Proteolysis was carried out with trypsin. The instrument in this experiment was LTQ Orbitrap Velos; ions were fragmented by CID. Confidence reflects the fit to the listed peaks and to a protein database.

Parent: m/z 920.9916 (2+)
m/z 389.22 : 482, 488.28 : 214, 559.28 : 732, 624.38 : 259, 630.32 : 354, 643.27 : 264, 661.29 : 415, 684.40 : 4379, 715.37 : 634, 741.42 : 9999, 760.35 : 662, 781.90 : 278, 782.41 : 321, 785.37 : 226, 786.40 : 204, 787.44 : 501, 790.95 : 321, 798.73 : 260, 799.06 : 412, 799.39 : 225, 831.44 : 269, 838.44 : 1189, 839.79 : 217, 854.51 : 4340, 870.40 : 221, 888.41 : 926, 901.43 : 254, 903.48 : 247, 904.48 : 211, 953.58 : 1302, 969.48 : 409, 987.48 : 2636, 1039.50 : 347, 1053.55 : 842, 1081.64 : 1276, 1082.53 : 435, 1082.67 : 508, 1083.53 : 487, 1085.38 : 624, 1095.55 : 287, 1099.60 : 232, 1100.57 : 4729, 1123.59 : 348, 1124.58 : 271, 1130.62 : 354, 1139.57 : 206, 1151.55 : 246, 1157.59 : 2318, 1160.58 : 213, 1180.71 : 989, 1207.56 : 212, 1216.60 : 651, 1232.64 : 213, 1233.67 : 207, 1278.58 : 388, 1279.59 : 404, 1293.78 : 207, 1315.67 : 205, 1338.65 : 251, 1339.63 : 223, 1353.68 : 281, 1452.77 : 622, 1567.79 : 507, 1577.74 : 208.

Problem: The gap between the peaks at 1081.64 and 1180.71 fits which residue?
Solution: A gap of 99.07 fits valine (V), residue mass 99.07.

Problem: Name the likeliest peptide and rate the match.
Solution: METGEIVQVIGPVVDVR
Assignment confidence: confident

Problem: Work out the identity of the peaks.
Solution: y3 (389.22), y4 (488.28), y6 (684.40), y7 (741.42), y8 (854.51), y9 (953.58), y10 (1081.64), y11 (1180.71), y12 (1293.78), y15^2 (790.95), b6 (661.29), b7 (760.35), b8 (888.41), b9 (987.48), b10 (1100.57), b11 (1157.59), b14 (1452.77), b15 (1567.79), b6-H2O (643.27), b8-H2O (870.40), b9-H2O (969.48), b10-NH3 (1083.53), b11-H2O (1139.57)

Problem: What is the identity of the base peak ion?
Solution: The signal at m/z 741.42 corresponds to y7, namely the last 7 residues (GPVVDVR), charge 1+.

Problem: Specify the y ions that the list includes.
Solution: y3, y4, y6, y7, y8, y9, y10, y11, y12 and y15.